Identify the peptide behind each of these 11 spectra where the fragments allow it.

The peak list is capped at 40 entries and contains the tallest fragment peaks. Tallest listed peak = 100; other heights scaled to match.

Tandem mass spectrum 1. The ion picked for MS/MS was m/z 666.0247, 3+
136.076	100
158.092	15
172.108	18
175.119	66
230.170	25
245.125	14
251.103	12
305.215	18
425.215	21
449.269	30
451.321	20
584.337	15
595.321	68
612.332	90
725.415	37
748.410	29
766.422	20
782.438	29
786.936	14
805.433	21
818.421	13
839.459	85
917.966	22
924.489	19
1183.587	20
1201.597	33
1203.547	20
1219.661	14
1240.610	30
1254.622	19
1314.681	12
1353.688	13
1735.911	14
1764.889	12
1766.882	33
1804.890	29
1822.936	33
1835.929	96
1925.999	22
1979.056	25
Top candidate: (tmtpro)-GSYLGGYSAGR(me2)GIYSR 85%
Precursor mass error: +1.2 ppm; Backbone bonds with an ion: 8 of 15; Measured neutral mass: 1995.052 Da
Explained peaks: y1 (175.12) | y3 (425.22) | y5 (595.32) | b2 (449.27) | b3 (612.33) | b4 (725.42) | b5 (782.44) | b6 (839.46) | y1-NH3 (158.09) | y2-NH3 (245.13) | y12-NH3 (1254.62) | a3 (584.34) | internal SY (251.10) | Imm-Y (136.08) | intact tag (305.22)

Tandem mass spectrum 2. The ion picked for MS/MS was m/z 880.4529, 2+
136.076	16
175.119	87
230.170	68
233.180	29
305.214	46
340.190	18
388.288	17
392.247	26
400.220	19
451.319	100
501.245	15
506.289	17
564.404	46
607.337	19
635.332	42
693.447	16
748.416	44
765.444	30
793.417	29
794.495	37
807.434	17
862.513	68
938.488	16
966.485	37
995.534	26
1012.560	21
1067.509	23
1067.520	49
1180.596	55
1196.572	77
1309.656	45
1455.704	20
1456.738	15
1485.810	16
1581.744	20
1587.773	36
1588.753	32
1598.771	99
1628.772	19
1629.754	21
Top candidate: (tmtpro)-Q(-nh3)YPYNNLYLER 50%; else (tmtpro)-QYPYN(-nh3)NLYLER 20%
Same sequence; the site is what is uncertain.
Measured neutral mass: 1758.891 Da
Explained peaks, taking the likeliest candidate: y1 (175.12) | y6 (807.43) | b6 (1067.51) | b7 (1180.60) | b9 (1456.74) | y3-NH3 (400.22) | y8-NH3 (1067.52) | Imm-Y (136.08) | intact tag (305.21)

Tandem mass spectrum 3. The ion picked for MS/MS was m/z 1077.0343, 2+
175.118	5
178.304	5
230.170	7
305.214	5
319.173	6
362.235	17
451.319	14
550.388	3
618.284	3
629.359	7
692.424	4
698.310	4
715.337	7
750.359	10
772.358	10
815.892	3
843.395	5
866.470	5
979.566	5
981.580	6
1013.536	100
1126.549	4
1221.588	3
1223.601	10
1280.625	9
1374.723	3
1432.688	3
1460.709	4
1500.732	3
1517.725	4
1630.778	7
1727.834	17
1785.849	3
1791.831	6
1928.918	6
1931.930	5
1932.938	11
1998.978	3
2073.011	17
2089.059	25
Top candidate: (tmtpro)-GPP(ox)GPM(ox)GPP(ox)GLAGPP(ox)GESGR 60%; else (tmtpro)-GPP(ox)GP(ox)MGPP(ox)GLAGPP(ox)GESGR 10%
Same sequence; the site is what is uncertain.
Measured neutral mass: 2152.054 Da
Explained peaks, taking the likeliest candidate: y1 (175.12) | y3 (319.17) | y6 (618.28) | y7 (715.34) | y8 (772.36) | y9 (843.40) | y12 (1126.55) | y13 (1223.60) | y14 (1280.63) | y19 (1791.83) | b1 (362.24) | b4 (629.36) | y7-NH3 (698.31) | y16-CH4SO (1460.71) | y17-CH4SO (1517.73) | y18-CH4SO (1630.78) | y19-CH4SO (1727.83) | b7-CH4SO (866.47) | intact tag (305.21)

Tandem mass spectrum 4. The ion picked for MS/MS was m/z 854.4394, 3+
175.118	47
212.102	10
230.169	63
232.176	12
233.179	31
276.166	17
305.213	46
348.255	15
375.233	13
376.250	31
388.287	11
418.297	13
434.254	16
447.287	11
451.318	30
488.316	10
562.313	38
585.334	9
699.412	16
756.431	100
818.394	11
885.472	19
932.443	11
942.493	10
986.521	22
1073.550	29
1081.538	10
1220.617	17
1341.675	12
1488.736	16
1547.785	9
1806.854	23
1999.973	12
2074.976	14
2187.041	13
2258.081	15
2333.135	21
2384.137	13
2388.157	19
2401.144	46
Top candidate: [+304.2071]-AADK[+304.2071]D[-18.0106]TC[+45.9877]FSTEGPNLVTR 30%; else [+304.2071]-AADK[+304.2071]DT[-18.0106]C[+45.9877]FSTEGPNLVTR 10%
Same sequence; the site is what is uncertain.
Measured neutral mass: 2560.296 Da
Explained peaks, taking the likeliest candidate: y1 (175.12) | y2 (276.17) | y3 (375.23) | y4 (488.32) | y6 (699.41) | y7 (756.43) | y8 (885.47) | y9 (986.52) | y10 (1073.55) | y11 (1220.62) | y15 (1999.97) | b1 (376.25) | b2 (447.29) | b3 (562.31) | b7 (1341.68) | b8 (1488.74) | b15 (2187.04) | y5-NH3 (585.33) | a1 (348.26) | internal PN (212.10) | intact tag (305.21)

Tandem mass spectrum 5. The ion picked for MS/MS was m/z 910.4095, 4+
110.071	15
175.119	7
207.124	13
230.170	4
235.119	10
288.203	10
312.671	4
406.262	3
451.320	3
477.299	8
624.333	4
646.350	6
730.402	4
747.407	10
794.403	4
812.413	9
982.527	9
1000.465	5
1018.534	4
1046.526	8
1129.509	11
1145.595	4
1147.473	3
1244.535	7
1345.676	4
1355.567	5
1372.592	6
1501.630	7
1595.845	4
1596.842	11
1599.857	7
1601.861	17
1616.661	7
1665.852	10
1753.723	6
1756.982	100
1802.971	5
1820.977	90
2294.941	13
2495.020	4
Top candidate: (tmtpro)-TAM(ox)STPHVAEPAENEHDEQDEN(-nh3)GAEASAELR 70%
Measured neutral mass: 3637.609 Da
Explained peaks: y1 (175.12) | y2 (288.20) | y6 (646.35) | y10 (1000.47) | y11 (1129.51) | y12 (1244.54) | y13 (1372.59) | y14 (1501.63) | y15 (1616.66) | y16 (1753.72) | y21²⁺ (1147.47) | b1 (406.26) | b2 (477.30) | b3 (624.33) | b5 (812.41) | b7 (1046.53) | b8 (1145.60) | b10 (1345.68) | y13-NH3 (1355.57) | b5-H2O (794.40) | b7-CH4SO (982.53) | a7 (1018.53) | Imm-H (110.07)

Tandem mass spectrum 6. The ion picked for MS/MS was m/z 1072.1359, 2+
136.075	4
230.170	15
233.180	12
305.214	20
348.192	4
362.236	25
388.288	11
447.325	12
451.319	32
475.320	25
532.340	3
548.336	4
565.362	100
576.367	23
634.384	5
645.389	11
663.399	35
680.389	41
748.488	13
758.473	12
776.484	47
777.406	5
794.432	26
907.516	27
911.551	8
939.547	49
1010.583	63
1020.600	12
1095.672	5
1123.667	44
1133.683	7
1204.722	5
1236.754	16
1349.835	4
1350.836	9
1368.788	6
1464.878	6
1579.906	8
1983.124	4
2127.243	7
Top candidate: (tmtpro)-GLTSLYALILNN(deam)NK(tmtpro) 98%
Precursor mass error: +1.3 ppm; Backbone bonds with an ion: 13 of 13; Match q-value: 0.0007; Measured neutral mass: 2142.257 Da
Explained peaks: y1 (451.32) | y2 (565.36) | y3 (680.39) | y4 (794.43) | y5 (907.52) | y6 (1020.60) | y7 (1133.68) | y8 (1204.72) | b1 (362.24) | b2 (475.32) | b3 (576.37) | b4 (663.40) | b5 (776.48) | b6 (939.55) | b7 (1010.58) | b8 (1123.67) | b9 (1236.75) | b10 (1349.84) | y2-NH3 (548.34) | y4-NH3 (777.41) | b4-H2O (645.39) | b5-H2O (758.47) | a2 (447.33) | a5 (748.49) | a6 (911.55) | a8 (1095.67) | internal LYA (348.19) | Imm-Y (136.08) | intact tag (305.21)

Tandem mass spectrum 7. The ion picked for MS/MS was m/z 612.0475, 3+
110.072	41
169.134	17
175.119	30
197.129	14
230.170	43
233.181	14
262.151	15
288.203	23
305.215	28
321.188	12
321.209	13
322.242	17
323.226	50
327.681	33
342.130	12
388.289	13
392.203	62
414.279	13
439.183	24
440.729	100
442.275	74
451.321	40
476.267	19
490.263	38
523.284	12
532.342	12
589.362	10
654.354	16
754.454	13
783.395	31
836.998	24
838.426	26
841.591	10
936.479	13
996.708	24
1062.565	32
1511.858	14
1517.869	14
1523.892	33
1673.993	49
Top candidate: (tmtpro)-W(diox)VTDLK(tmtpro)K(tmtpro) 40%
Measured neutral mass: 1833.121 Da
Explained peaks: y1 (451.32) | y3 (996.71) | b1 (523.28) | b4 (838.43) | intact tag (305.22)

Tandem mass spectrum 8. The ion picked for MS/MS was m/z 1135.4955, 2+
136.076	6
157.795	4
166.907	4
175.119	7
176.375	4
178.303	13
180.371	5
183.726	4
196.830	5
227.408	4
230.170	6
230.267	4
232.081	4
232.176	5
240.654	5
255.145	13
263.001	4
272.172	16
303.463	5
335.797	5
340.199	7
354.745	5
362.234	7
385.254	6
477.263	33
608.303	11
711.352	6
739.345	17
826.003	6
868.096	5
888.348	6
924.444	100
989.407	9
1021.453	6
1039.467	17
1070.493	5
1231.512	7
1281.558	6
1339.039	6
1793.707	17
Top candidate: [+304.2071]-GDMMC[+45.9877]VNQN[+0.9840]GGYLC[+45.9877]IPR via the M+2 peak 80%
Measured neutral mass: 2268.976 Da (M+2 peak)
Explained peaks: y1 (175.12) | y2 (272.17) | y3 (385.25) | y8 (924.44) | y9 (1039.47) | y11 (1281.56) | b1 (362.23) | b2 (477.26) | b3 (608.30) | b4 (739.35) | b5 (888.35) | y2-NH3 (255.15) | a4 (711.35) | Imm-Y (136.08)

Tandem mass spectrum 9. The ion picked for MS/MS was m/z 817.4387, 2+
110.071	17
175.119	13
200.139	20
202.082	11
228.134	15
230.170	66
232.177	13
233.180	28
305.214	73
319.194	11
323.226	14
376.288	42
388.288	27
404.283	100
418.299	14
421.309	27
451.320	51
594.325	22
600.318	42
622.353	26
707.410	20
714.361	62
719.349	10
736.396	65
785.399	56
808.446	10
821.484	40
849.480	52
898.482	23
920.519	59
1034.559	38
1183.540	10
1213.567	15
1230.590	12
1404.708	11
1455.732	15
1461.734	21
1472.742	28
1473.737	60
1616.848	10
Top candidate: [+304.2071]-VW[+31.9898]NLANC[+45.9877]K[+304.2071] 40%
Measured neutral mass: 1632.863 Da
Explained peaks: y1 (451.32) | y2 (600.32) | y3 (714.36) | y4 (785.40) | y5 (898.48) | y7 (1230.59) | b1 (404.28) | b2 (622.35) | b3 (736.40) | b4 (849.48) | b5 (920.52) | b6 (1034.56) | y7-NH3 (1213.57) | a1 (376.29) | a4 (821.48) | internal NL-CO (200.14) | internal NL (228.13) | intact tag (305.21)

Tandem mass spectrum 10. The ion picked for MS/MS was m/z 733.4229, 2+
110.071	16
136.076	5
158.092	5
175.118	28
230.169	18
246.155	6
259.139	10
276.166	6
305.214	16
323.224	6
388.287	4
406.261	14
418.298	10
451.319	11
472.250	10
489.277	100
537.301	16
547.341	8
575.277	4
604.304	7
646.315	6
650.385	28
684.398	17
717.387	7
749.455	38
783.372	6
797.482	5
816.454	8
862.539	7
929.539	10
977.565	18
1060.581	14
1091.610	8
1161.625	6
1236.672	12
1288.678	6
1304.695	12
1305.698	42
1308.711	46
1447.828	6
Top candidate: (tmtpro)-TMLVIDNVTR 99%
Precursor mass error: +1.2 ppm; Backbone bonds with an ion: 9 of 9; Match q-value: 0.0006; Measured neutral mass: 1464.831 Da
Explained peaks: y1 (175.12) | y2 (276.17) | y4 (489.28) | y5 (604.30) | y6 (717.39) | y7 (816.45) | y8 (929.54) | y9 (1060.58) | b1 (406.26) | b2 (537.30) | b3 (650.39) | b4 (749.46) | b5 (862.54) | b6 (977.57) | b7 (1091.61) | y1-NH3 (158.09) | y2-NH3 (259.14) | y4-NH3 (472.25) | intact tag (305.21)

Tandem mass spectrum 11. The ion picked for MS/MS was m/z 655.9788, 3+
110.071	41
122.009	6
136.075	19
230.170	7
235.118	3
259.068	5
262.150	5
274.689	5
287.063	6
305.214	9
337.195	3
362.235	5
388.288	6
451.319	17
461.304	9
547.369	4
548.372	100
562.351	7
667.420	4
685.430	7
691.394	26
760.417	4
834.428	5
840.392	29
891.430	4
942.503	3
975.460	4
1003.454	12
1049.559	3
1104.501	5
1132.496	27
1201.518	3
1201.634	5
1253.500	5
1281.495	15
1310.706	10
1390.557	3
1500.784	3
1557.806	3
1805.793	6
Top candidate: [+304.2071]-GVTEC[+45.9877]YEC[+45.9877]HPK[+304.2071] 90%
Measured neutral mass: 1964.915 Da
Explained peaks: y1 (451.32) | y2 (548.37) | y2²⁺ (274.69) | y3 (685.43) | y4 (834.43) | b1 (362.24) | b2 (461.30) | b3 (562.35) | b4 (691.39) | b5 (840.39) | b6 (1003.45) | b7 (1132.50) | b8 (1281.50) | y3-H2O (667.42) | a6 (975.46) | a7 (1104.50) | a8 (1253.50) | internal HP (235.12) | internal C[+45.9877]H-CO (259.07) | internal C[+45.9877]H (287.06) | Imm-H (110.07) | Imm-Y (136.08) | intact tag (305.21)

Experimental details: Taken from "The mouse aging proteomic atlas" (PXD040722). Organism of origin: Mus musculus. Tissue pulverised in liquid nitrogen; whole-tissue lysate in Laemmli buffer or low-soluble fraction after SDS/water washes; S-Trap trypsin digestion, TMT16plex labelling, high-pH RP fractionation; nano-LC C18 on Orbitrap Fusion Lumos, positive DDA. The digesting enzyme was trypsin. Instrument used: Orbitrap Fusion Lumos.